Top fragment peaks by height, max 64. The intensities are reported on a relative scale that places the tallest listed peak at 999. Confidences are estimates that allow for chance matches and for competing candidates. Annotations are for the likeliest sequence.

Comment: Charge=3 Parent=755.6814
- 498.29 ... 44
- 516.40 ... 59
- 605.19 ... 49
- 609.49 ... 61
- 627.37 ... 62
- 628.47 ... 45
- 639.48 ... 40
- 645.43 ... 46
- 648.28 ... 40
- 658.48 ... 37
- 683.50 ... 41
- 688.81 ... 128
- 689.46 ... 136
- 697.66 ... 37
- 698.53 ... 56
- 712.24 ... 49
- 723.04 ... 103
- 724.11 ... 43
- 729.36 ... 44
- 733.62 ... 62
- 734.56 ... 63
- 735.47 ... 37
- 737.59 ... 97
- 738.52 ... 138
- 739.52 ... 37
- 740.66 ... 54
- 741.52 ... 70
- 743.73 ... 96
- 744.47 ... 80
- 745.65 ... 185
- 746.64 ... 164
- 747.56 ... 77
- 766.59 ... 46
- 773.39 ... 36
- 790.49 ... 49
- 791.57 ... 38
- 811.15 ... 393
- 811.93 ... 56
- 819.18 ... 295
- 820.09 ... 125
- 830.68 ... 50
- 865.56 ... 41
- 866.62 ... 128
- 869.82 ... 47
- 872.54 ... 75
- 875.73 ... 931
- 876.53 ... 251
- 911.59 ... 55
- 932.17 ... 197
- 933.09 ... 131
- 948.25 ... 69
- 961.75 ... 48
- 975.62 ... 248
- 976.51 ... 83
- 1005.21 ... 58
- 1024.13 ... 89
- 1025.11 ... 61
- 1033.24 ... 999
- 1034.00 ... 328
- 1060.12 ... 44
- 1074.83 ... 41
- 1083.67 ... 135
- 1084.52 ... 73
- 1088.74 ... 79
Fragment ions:
b5-18 498.29
b6 645.43
y5 658.48
y18^3 723.04
y12^2 745.65
y6 773.39
y13^2 811.15
y14-18^2 866.62
y7 872.54
y14^2 875.73
y15^2 932.17
y16^2 975.62
y17-18^2 1024.13
y17^2 1033.24
y18^2 1083.67
Matches:
  VTDSLEMIC(cam)NMVVDTC(cam)LHK: 0.99
Calculated monoisotopic mass: 2264.0309 Da | Precursor mass error: -3.8 ppm | Matched intensity: 48% | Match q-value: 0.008 | Residues the ladder does not order: I8-V12, T15-K19

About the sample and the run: The sample was taken from Magallana gigas. Experimental condition: material: gill mitochondria; extract: phosphoprotein-enriched mitochondrial proteins. The digestion used trypsin. Low-resolution MS/MS; allow 0.5 m/z on fragment masses.